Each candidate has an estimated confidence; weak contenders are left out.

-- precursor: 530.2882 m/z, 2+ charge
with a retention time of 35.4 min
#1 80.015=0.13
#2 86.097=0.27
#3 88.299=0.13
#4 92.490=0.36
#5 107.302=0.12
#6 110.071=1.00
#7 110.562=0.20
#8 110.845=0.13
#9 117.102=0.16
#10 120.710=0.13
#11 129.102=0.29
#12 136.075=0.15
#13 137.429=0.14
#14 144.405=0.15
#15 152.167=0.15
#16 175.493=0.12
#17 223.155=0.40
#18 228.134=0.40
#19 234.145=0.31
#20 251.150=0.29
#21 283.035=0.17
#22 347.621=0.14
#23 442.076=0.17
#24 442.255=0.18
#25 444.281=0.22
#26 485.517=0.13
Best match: HIMAYPISK (confidence 90%)
Chemical formula: C49H78N12O12S
Theoretical neutral mass: 1058.5583 Da
Intensity explained: 48%
Marked peaks:
imm(H): 110.07
a2: 223.16
y2: 234.15
b2: 251.15
y1-H2O: 129.10
imm(L/I): 86.10
y4: 444.28
imm(Y): 136.08

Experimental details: The biological source of the sample is Sparus aurata. Recorded for this sample: material: liver; trial: overcrowding; time: 54 days. The protein sample was treated with trypsin for digestion. Data were collected on Q Exactive.